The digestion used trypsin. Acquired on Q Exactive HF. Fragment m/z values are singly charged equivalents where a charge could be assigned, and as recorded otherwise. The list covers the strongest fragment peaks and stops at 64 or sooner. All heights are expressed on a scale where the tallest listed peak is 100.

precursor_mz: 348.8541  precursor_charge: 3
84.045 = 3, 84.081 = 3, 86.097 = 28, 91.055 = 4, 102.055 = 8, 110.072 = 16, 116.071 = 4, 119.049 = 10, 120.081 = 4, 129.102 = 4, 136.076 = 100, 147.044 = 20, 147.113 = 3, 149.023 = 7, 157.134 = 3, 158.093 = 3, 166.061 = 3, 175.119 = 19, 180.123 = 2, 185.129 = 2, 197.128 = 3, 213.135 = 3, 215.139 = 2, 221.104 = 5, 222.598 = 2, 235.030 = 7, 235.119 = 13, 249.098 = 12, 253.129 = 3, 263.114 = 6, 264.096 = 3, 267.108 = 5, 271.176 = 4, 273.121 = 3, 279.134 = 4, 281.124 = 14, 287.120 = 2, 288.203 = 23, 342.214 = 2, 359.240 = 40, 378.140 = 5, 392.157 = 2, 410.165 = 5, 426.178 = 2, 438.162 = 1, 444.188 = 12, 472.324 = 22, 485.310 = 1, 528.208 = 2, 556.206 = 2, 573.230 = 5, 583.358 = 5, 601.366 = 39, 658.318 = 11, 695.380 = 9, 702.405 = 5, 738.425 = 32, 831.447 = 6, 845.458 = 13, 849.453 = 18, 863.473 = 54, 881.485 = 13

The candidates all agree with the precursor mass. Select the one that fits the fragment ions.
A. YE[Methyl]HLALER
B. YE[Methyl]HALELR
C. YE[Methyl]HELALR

C, which is YE[Methyl]HELALR. Looking at matched b and y ions, we get 6 for A, 7 for B and 12 for C.

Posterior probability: 90%
What each peak is:
84.045	E-18 immonium
86.097	L/I immonium
102.055	E immonium
110.072	H immonium
136.076	Y immonium
157.134	int LA-28
158.093	y1-17
175.119	y1
180.123	y3^2+
185.129	int LA
222.598	b3^2+
249.098	int HE-18
253.129	int E[Methyl]H-28
263.114	int E[Methyl]H-18
267.108	int HE
271.176	y2-17
279.134	a2
281.124	int E[Methyl]H
287.120	b4^2+
288.203	y2
342.214	y3-17
359.240	y3
392.157	int E[Methyl]HE-18
410.165	int E[Methyl]HE
426.178	b3-18
444.188	b3
472.324	y4
573.230	b4
583.358	y5-18
601.366	y5
738.425	y6
863.473	y7-18
881.485	y7